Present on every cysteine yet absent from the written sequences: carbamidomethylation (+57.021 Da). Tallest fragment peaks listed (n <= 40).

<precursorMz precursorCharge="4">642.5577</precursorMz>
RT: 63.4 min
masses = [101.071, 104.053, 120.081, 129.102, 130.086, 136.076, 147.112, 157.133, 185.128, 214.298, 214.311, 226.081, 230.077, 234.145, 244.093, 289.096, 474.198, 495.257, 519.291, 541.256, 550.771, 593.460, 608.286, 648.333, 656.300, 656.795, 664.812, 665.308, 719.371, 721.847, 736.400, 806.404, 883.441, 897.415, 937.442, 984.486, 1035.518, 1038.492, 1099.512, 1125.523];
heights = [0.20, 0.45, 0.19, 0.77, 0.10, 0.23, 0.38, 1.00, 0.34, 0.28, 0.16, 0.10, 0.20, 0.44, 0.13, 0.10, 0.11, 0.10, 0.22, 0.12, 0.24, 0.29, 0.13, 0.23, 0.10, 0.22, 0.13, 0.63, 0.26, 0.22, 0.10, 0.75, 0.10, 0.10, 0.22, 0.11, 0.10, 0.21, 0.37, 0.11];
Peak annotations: y1 +K (147.11), y2 +S (234.15), y4 +WV (519.29), y5 +E (648.33), y6 +A (719.37), y7 +S (806.40), y8 +M (937.44), y9 +T (1038.49), y10 +S (1125.52), b9(2+) (550.77), b10(2+) +N(deam) (608.29), b11(2+) +N (665.31), b12(2+) +I (721.85), y1-18 (129.10), y1-17 (130.09), b11-18(2+) (656.30), b11-17(2+) (656.80), int N(deam)N (230.08), int QN(deam) (244.09), int SAEW (474.20), immonium Q (101.07), immonium M (104.05), immonium F (120.08)
Best match: IKETHFDTQN(deam)NISTMSAEWVSK
Estimated confidence: 80%
Also possible: IKETHFDTQNN(deam)ISTMSAEWVSK - 10%
The fragments leave the site open.
Precursor neutral mass: 2566.202 Da

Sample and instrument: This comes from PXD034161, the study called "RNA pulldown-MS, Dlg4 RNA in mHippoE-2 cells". Sample: Mus musculus. Sample conditions: strain: mHippoE-2; material: hippocampal cell line lysate; extract: RNA pulldown, streptavidin-agarose, biotin elution. The proteins had been digested by trypsin. The data come from Q Exactive HF.